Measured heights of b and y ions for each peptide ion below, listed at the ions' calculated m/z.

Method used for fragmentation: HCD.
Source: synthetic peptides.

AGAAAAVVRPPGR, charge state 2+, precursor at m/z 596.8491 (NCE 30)
175.119 67 y1
200.103 67 b3
271.140 67 b4
342.177 67 b5
413.214 33 b6
426.246 100 y4
767.452 67 b9
1018.579 33 b12

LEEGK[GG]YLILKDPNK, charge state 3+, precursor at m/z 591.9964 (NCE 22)
147.113 3 y1
243.134 37 b2
261.156 1 y2
357.711 3 y6^2
358.208 53 y3
372.177 6 b3
414.253 2 y7^2
429.198 1 b4
470.795 1 y8^2
473.235 4 y4
474.245 3 b7^2
530.787 2 b8^2
552.327 3 y9^2
587.329 2 b9^2
601.330 7 y5
651.377 1 b10^2
671.336 2 b5
673.396 3 y10^2
701.906 25 y11^2
708.890 72 b11^2
714.414 10 y6
757.417 10 b12^2
766.428 100 y12^2
814.438 3 b13^2
827.499 5 y7
830.949 29 y13^2
834.399 2 b6
947.483 5 b7
1060.567 4 b8
1173.651 2 b9

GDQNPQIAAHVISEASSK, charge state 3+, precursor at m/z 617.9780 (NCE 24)
173.056 6 b2
301.114 7 b3
392.214 1 y4
415.157 12 b4
479.254 3 y9^2
514.772 4 y10^2
550.291 20 y11^2
606.833 7 y12^2
608.289 4 y6
670.862 4 y13^2
719.388 100 y14^2
721.373 3 y7
776.410 32 y15^2
820.441 2 y8
840.439 4 y16^2
957.500 1 y9
1099.574 2 y11

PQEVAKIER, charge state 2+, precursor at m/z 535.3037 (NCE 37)
175.119 27 y1
226.119 54 b2
273.174 2 y4^2
304.162 7 y2
308.692 2 y5^2
355.161 29 b3
358.227 2 y6^2
417.246 14 y3
422.748 3 y7^2
454.230 6 b4
486.777 7 y8^2
525.267 2 b5
545.341 19 y4
616.378 52 y5
715.446 49 y6
766.446 1 b7
844.489 100 y7
972.547 44 y8

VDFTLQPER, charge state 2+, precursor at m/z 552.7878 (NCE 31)
175.119 17 y1
215.103 44 b2
304.162 1 y2
321.682 2 y5^2
362.171 12 b3
372.206 1 y6^2
401.214 100 y3
445.740 7 y7^2
463.219 11 b4
529.273 67 y4
576.303 4 b5
642.357 93 y5
704.361 1 b6
743.405 87 y6
890.473 91 y7
1005.500 55 y8

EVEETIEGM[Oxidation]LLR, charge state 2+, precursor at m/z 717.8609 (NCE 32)
175.119 25 y1
229.118 38 b2
288.203 12 y2
358.161 18 b3
401.287 12 y3
424.239 3 y7^2
487.203 7 b4
548.323 5 y4
588.251 4 b5
605.344 67 y5
734.387 100 y6
847.471 49 y7
887.399 1 b8
948.518 52 y8
1077.561 26 y9
1206.604 25 y10

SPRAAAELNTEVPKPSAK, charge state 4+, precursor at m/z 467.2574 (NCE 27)
147.113 12 y1
185.092 3 b2
206.619 1 b4^2
242.137 10 b5^2
277.656 10 b6^2
314.195 10 y6^2
341.193 1 b3
342.177 24 b7^2
357.533 1 y10^3
363.729 10 y7^2
395.228 9 y11^3
398.719 4 b8^2
402.235 17 y4
412.230 6 b4
428.250 6 y8^2
455.741 1 b9^2
461.921 4 y13^3
478.774 32 y9^2
483.267 34 b5
506.265 3 b10^2
530.330 2 y5
535.796 82 y10^2
554.305 57 b6
561.313 3 y16^3
592.338 48 y11^2
593.664 5 y17^3
627.382 67 y6
656.859 18 y12^2
683.347 100 b7
692.378 6 y13^2
726.451 15 y7
796.431 7 b8
841.465 1 y16^2
855.493 10 y8
910.474 2 b9
956.541 5 y9
1070.584 1 y10